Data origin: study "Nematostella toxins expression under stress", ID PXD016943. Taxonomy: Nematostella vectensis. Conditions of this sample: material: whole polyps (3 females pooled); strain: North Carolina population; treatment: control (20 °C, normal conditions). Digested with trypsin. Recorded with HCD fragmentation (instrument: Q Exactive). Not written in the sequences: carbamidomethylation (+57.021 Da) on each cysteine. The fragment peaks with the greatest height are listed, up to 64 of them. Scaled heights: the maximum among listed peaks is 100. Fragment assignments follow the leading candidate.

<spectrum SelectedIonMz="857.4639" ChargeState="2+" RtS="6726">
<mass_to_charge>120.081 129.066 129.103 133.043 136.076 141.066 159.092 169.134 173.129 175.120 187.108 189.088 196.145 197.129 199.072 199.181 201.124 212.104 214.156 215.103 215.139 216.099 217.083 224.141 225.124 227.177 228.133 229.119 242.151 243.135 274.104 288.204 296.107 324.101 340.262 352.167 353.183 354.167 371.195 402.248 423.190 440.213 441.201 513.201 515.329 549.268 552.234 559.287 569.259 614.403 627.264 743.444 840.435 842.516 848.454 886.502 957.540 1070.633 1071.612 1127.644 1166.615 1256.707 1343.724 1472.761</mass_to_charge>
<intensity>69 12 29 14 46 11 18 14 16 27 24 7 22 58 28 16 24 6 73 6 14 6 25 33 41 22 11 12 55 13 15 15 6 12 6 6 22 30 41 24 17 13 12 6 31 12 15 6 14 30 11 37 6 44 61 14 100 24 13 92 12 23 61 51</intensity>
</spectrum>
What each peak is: 175.120 y1 | 288.204 y2 | 402.248 y3 | 515.329 y4 | 614.403 y5 | 743.444 y6 | 842.516 y7 | 957.540 y8 | 1070.633 y9 | 1127.644 y10 | 1256.707 y11 | 1343.724 y12 | 1472.761 y13 | 242.151 b2 | 371.195 b3 | 224.141 b2-H2O | 225.124 b2-NH3 | 353.183 b3-H2O | 354.167 b3-NH3 | 440.213 b4-H2O | 441.201 b4-NH3 | 569.259 b5-H2O | 627.264 b6-NH3 | 214.156 a2 | 848.454 prec-H2O++ | 187.108 internal DV-CO | 189.088 internal ES-CO | 199.072 internal ES-H2O | 201.124 internal ID-CO | 215.103 internal DV | 215.139 internal LE-CO | 217.083 internal ES | 228.133 internal LN | 229.119 internal ID | 243.135 internal LE | 274.104 internal SEG
Matches:
1. QLESEGIDVEVLNLR, secure
Modified residues: none; Precursor mass error: +10.9 ppm; Explained intensity: 70%; Backbone bonds with an ion: 13 of 14; Organism: Nematostella vectensis; Observed mass: 1712.913 Da